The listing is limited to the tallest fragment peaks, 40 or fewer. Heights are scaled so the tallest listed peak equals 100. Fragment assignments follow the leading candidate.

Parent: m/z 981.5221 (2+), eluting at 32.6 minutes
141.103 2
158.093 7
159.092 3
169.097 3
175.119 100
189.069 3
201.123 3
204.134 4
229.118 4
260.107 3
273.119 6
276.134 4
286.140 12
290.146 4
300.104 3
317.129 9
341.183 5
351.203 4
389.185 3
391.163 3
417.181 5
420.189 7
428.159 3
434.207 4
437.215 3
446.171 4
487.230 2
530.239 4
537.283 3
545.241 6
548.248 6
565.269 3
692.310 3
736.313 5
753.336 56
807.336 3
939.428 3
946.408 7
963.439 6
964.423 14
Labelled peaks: y2 at 204.134; y3 at 351.203; y4 at 537.283; b2 at 169.097; y8-NH3 at 963.439; a2 at 141.103; imm(W) at 159.092
Interpretation: APISSDKLIGQTVDWFGK
Assignment confidence: 0.60
Measured neutral mass: 1961.030 Da

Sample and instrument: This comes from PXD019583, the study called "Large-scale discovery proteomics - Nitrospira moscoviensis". Sample source (organism): Nitrospira moscoviensis. Conditions of this sample: strain: M-1; genome: NZ_CP011801.1; material: cells; medium: NOB mineral salts medium with nitrite; setting: membrane bioreactor, steady state; extract: membrane protein fraction (DDM solubilised). For digestion, trypsin was used. Tandem mass spectra were obtained on Q Exactive.